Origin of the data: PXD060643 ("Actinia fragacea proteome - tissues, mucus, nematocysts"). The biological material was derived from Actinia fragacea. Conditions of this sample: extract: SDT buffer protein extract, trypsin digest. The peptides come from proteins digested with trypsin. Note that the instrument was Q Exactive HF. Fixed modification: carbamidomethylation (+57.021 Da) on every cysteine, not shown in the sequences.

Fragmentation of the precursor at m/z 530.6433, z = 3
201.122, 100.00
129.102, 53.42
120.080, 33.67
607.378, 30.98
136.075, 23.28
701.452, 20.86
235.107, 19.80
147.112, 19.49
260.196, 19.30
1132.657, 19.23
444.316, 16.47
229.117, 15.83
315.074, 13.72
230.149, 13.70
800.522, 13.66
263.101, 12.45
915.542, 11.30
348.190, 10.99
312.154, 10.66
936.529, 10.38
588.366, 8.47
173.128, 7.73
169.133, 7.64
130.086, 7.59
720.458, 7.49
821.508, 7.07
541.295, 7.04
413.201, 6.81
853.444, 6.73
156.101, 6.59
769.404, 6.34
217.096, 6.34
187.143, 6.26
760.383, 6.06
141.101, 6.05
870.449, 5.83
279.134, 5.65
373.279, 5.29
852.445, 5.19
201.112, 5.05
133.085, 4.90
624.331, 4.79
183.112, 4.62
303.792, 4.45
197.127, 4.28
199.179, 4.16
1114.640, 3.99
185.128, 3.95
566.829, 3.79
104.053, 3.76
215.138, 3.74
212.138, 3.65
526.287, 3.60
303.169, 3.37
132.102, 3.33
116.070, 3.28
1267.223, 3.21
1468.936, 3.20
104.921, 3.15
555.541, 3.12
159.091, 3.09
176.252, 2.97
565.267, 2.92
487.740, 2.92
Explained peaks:
y_1 147.11
y_2 260.20
y_3 373.28
y_3^2 187.14
y_4 444.32
y_5 607.38
y_6 720.46
y_7 821.51
y_8 936.53
y_10 1132.66
y_10^2 566.83
b_2 229.12
b_7 769.40
b_8 870.45
y_1-H2O 129.10
y_1-NH3 130.09
y_10-H2O 1114.64
b_3-H2O 312.15
b_8-H2O 852.45
a_2 201.12
internal-PV-CO 169.13
internal-AI 185.13
internal-PV 197.13
internal-TK-H2O 212.14
internal-IT 215.14
internal-TK 230.15
internal-YA 235.11
internal-LYA 348.19
internal-PVDT 413.20
internal-PVDTL 526.29
Imm-Y 136.08
Hits:
1. DITKPVDTLYAILK, probability 99%
Modified residues: none
Elemental formula: C74H124N16O22
Theoretical neutral mass: 1588.9076 Da
Cleavages seen: 10 of 13
Source protein: RNA helicase (LOC116289777, A0A6P8HAF5)
Location: 169-182
Observed mass: 1588.908 Da
Residues the ladder does not order: D1-I2, T3-K4, P5-V6